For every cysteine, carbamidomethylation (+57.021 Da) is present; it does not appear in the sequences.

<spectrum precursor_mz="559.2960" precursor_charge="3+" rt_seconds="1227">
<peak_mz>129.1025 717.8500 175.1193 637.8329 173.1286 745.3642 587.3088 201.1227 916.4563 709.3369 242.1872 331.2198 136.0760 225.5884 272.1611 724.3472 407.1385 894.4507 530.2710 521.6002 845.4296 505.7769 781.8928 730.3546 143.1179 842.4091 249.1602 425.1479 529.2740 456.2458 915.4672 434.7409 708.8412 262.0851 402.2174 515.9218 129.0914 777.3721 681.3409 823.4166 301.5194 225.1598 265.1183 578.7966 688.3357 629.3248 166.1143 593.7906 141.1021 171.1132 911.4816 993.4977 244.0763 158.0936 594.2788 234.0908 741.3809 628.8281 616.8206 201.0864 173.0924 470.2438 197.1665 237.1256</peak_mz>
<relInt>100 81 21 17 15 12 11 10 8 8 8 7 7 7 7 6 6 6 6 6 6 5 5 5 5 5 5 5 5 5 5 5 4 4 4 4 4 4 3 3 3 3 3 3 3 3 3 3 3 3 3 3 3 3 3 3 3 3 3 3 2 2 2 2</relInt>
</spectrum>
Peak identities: 136.0760 = imm Y, 143.1179 = int VA-CO, 158.0936 = y1-NH3, 166.1143 = y2²⁺, 171.1132 = int VA, 175.1193 = y1, 225.1598 = b2-NH3, 234.0908 = int CT-CO, 237.1256 = int TY-CO, 242.1872 = b2, 244.0763 = int CT-H2O, 262.0851 = int CT, 265.1183 = int TY, 331.2198 = y2, 402.2174 = b3, 407.1385 = int CTY-H2O, 425.1479 = int CTY, 456.2458 = y8²⁺, 505.7769 = y9²⁺, 521.6002 = y13³⁺, 530.2710 = y4-NH3, 578.7966 = y10-NH3²⁺, 587.3088 = y10²⁺, 628.8281 = y11-H2O²⁺, 629.3248 = y11-NH3²⁺, 637.8329 = y11²⁺, 708.8412 = y12-H2O²⁺, 709.3369 = y12-NH3²⁺, 717.8500 = y12²⁺, 724.3472 = y6-NH3, 741.3809 = y6, 781.8928 = y13²⁺, 823.4166 = y7-NH3, 894.4507 = y8-NH3, 911.4816 = y8
Best match: LKCTYVAVGHSERR
How sure: 99%
Modified residues: only the fixed ones; Cleavages seen: 9 of 13; Residues the ladder does not order: A7-V8, G9-E12

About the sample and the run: Source organism: Streptomyces peucetius subsp. caesius. Digestion was done with trypsin. The mass spectrometer used was Q Exactive HF, with HCD as the fragmentation method.